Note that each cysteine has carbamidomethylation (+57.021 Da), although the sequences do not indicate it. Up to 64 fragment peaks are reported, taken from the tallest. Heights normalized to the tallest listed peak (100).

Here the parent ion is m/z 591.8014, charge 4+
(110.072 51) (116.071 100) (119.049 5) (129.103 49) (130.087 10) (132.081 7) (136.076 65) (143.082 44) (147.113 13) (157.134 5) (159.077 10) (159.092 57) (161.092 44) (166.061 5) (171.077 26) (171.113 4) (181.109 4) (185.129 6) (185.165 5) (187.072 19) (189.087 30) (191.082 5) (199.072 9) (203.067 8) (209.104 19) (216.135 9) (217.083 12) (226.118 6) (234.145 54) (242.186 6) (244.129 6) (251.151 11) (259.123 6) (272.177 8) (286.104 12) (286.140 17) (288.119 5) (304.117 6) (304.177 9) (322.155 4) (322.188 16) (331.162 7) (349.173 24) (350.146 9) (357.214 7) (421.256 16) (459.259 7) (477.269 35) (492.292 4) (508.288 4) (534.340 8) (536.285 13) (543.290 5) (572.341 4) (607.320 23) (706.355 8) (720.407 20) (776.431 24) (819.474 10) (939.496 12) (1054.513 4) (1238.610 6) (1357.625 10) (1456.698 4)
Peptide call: STDAVIHALVSDTDYWIKDSK
Certainty: almost certain, 99%
Formula: C105H162N26O36; Calculated mass: 2363.1645 Da; Intensity explained: 71%; From protein: Ferritin/DPS domain-containing protein (HMPREF9195_00594, A0AA87NTL7); Precursor neutral mass: 2363.176 Da; Stretches of unproven order: S1-T2, A4-L9, S11-T13, W16-I17
Peaks accounted for: 147.113 -> y(1); 234.145 -> y(2); 349.173 -> y(3); 477.269 -> y(4); 776.431 -> y(6); 939.496 -> y(7); 1054.513 -> y(8); 1357.625 -> y(11); 1456.698 -> y(12); 189.087 -> b(2); 304.117 -> b(3); 129.103 -> y(1)-H2O; 130.087 -> y(1)-NH3; 216.135 -> y(2)-H2O; 331.162 -> y(3)-H2O; 459.259 -> y(4)-H2O; 572.341 -> y(5)-H2O; 171.077 -> b(2)-H2O; 286.104 -> b(3)-H2O; 706.355 -> b(7)-H2O; 161.092 -> a(2); 157.134 -> AL-CO internal; 159.077 -> DA-CO internal; 171.113 -> AV internal; 181.109 -> HA-CO internal; 185.129 -> AL internal; 187.072 -> DA internal; 199.072 -> TD-H2O internal; 203.067 -> SD internal; 209.104 -> HA internal; 217.083 -> TD internal; 242.186 -> IK internal; 244.129 -> KD internal; 251.151 -> IH internal; 286.140 -> DAV internal; 288.119 -> TDA internal; 322.188 -> IHA internal; 357.214 -> IKD internal; 421.256 -> AVIH internal; 543.290 -> WIKD internal; 110.072 -> H immonium; 136.076 -> Y immonium; 159.092 -> W immonium

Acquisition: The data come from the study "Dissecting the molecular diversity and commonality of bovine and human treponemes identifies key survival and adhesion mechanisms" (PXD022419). Experimental condition: material: cell pellet. For digestion, trypsin was used. Instrument for these spectra: Q Exactive.